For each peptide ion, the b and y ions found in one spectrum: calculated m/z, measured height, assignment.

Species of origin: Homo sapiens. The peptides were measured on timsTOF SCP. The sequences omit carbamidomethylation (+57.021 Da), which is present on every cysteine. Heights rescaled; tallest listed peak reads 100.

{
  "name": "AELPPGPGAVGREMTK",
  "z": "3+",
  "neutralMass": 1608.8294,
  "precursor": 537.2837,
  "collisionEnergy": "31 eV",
  "mass_to_charge": [379.2010, 523.2766, 648.8401, 551.7873, 889.4778, 508.2766, 600.3137, 705.3821, 891.4717, 820.4346, 1409.7570],
  "abundance": [100, 94, 78, 73, 68, 56, 50, 45, 25, 21, 7],
  "label": ["y3", "y10²⁺", "y13²⁺", "y11²⁺", "b10", "b5", "y12²⁺", "y14²⁺", "y8", "y7", "y14"]
}

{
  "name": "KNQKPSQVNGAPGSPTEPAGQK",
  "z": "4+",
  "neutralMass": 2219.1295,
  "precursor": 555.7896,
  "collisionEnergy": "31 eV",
  "mass_to_charge": [500.2827, 275.1714, 414.2165, 971.4792, 332.1928, 730.3730, 499.2987, 596.3515, 403.2299, 827.4258, 629.3253, 371.2037, 683.3835, 811.4421, 1196.5906],
  "abundance": [100, 85, 78, 72, 62, 62, 57, 56, 53, 52, 51, 48, 41, 31, 6],
  "label": ["y5", "y2", "y8²⁺", "y10", "y3", "y7", "b4", "b5", "y4", "y8", "y6", "b3", "b6", "b7", "y13"]
}

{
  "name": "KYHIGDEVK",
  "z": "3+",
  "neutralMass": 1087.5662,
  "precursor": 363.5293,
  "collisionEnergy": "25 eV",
  "mass_to_charge": [399.2112, 246.1812, 547.2722, 274.1397, 292.1656, 429.2245, 843.3995, 660.3563, 188.1155],
  "abundance": [100, 76, 73, 62, 50, 47, 36, 29, 6],
  "label": ["y7²⁺", "y2", "y5", "y5²⁺", "b2", "b3", "b7", "y6", "y3²⁺"]
}

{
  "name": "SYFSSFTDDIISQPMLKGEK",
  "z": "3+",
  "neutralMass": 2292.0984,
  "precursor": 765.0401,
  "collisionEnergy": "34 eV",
  "mass_to_charge": [251.1026, 948.4746, 401.7282, 572.2351, 802.4492, 1009.4824, 1017.5397, 1022.0088, 904.9586, 787.9084, 737.3845, 1130.6238, 398.1711, 485.2031, 574.3559, 461.2718],
  "abundance": [100, 82, 77, 75, 69, 65, 65, 64, 63, 62, 60, 58, 50, 46, 17, 7],
  "label": ["b2", "y17²⁺", "y7²⁺", "b5", "y7", "b18²⁺", "y9", "y18²⁺", "y16²⁺", "y14²⁺", "y13²⁺", "y10", "b3", "b4", "y5", "y4"]
}

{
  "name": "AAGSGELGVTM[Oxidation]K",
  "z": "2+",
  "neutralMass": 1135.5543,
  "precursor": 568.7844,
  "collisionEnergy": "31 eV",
  "mass_to_charge": [664.3698, 850.4339, 494.2643, 551.2858, 994.4874, 473.1991, 395.1959, 344.1565, 294.1482, 586.2831, 793.4124, 937.4659, 990.4561],
  "abundance": [100, 94, 89, 89, 89, 78, 68, 50, 44, 35, 35, 25, 8],
  "label": ["y6", "y8", "y4", "y5", "y10", "b6", "y3", "b5", "y2", "b7", "y7", "y9", "b11"]
}

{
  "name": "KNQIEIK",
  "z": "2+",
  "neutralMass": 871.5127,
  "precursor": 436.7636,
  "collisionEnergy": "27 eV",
  "mass_to_charge": [613.3304, 726.4145, 260.1969, 243.1452, 484.2878, 630.3821, 371.2037, 744.4250, 502.3235],
  "abundance": [100, 57, 48, 32, 27, 21, 19, 17, 4],
  "label": ["b5", "b6", "y2", "b2", "b4", "y5", "b3", "y6", "y4"]
}

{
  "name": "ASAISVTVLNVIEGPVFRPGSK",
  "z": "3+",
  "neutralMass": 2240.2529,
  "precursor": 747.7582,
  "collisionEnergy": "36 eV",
  "mass_to_charge": [756.9303, 1186.6578, 430.2296, 950.0386, 856.9883, 343.1976, 388.2191, 529.2980, 906.5225, 944.5312, 643.3668, 472.7693, 729.4141, 806.4645, 1399.7692, 1285.7263, 691.3886, 1006.5806],
  "abundance": [100, 65, 57, 54, 50, 46, 45, 39, 38, 38, 34, 33, 32, 31, 30, 29, 29, 25],
  "label": ["y14²⁺", "y11", "b5", "y18²⁺", "y16²⁺", "b4", "y4", "b6", "y17²⁺", "y9", "y12²⁺", "y9²⁺", "b8", "y15²⁺", "y13", "y12", "y6", "y19²⁺"]
}

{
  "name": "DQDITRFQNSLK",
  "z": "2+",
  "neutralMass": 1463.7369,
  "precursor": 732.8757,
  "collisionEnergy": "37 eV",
  "mass_to_charge": [359.1198, 461.2718, 1004.4796, 589.3304, 1205.5546, 993.5476, 876.4210],
  "abundance": [100, 83, 76, 54, 47, 41, 35],
  "label": ["b3", "y4", "b8", "y5", "b10", "y8", "b7"]
}